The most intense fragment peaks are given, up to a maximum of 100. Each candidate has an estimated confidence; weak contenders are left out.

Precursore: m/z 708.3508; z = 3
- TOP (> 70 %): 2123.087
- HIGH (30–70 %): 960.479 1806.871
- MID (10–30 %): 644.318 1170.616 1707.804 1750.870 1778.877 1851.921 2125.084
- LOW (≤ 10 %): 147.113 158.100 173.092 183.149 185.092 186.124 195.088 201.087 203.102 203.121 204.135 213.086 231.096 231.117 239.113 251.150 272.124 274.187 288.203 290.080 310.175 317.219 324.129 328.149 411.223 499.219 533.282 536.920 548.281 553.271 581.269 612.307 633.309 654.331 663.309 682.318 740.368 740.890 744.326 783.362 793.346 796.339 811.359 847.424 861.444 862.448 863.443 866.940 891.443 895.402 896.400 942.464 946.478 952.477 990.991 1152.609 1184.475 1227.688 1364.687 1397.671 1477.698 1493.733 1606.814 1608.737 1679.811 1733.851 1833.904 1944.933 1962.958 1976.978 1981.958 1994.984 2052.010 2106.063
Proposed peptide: AAETGSLEGHPLPSIDHTYK
Reliability: 0.99
PTMs: none
Elemental formula: C93H143N25O32
Precursor mass error: -1.2 ppm
Explained intensity: 32%
Bonds covered: 16 of 19
Residues the ladder does not order: P11-L12, P13-I15
Fragment ions: 147.113 = y1 | 272.124 = b3 | 310.175 = y2 | 324.129 = int EGH | 411.223 = y3 | 499.219 = b6-H2O | 548.281 = y4 | 612.307 = b7-H2O | 654.331 = y11++ | 663.309 = y5 | 847.424 = y15++ | 866.940 = y16-H2O++ | 942.464 = y8-H2O | 960.479 = y8 | 990.991 = y18++ | 1152.609 = y10-H2O | 1170.616 = y10 | 1364.687 = y12 | 1493.733 = y13 | 1606.814 = y14 | 1733.851 = y16-NH3 | 1750.870 = y16 | 1833.904 = y17-H2O | 1851.921 = y17 | 1962.958 = y18-H2O | 2052.010 = y19

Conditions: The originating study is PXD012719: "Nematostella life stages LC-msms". Organism: Nematostella vectensis. Digestion of the proteins employed trypsin. Note that the instrument was Q Exactive. The peak lists were processed by MaxQuant, which moves fragments of known charge to their 1+ m/z.